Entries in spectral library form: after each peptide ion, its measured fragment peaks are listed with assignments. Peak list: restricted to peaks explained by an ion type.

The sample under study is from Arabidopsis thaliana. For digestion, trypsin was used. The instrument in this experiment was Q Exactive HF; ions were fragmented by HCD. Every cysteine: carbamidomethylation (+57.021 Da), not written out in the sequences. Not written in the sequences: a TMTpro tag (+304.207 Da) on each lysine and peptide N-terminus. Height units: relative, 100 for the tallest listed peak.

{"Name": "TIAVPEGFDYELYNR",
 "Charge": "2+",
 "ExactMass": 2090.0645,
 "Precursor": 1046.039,
 "mass_to_charge": [112.087, 120.081, 136.076, 158.092, 175.119, 199.107, 227.103, 272.135, 278.113, 279.097, 284.124, 289.161, 293.112, 305.214, 378.267, 406.198, 406.261, 408.140, 431.189, 435.198, 452.224, 491.350, 501.335, 519.346, 546.219, 548.283, 562.388, 565.308, 572.372, 590.382, 661.456, 689.450, 694.349, 709.281, 840.388, 857.413, 915.547, 955.412, 972.444, 972.570, 1119.519, 1176.529, 1234.663, 1305.570, 1384.613, 1385.599, 1402.623, 1501.693, 1572.733, 1685.815],
 "rel": [4, 2, 10, 3, 21, 2, 4, 8, 2, 2, 4, 6, 4, 10, 9, 3, 49, 3, 3, 5, 7, 9, 6, 37, 19, 3, 9, 27, 3, 100, 12, 65, 5, 4, 5, 88, 3, 4, 6, 2, 2, 27, 4, 3, 3, 8, 77, 11, 17, 10],
 "label": ["immonium R-NH3", "immonium F", "immonium Y", "y1-NH3", "y1", "internal PE-CO", "internal PE", "y2-NH3", "internal YN", "internal DY", "internal PEG", "y2", "internal YE", "tag ion", "a1", "internal YEL", "b1", "internal DYE", "internal PEGF", "y3-NH3", "y3", "a2", "b2-H2O", "b2", "internal PEGFD", "y4-NH3", "a3", "y4", "b3-H2O", "b3", "a4", "b4", "y5", "internal PEGFDY", "y6-NH3", "y6", "b6", "y7-NH3", "y7", "b7", "y8", "y9", "b9", "y10", "y11-H2O", "y11-NH3", "y11", "y12", "y13", "y14"]}
Assignment confidence: 0.99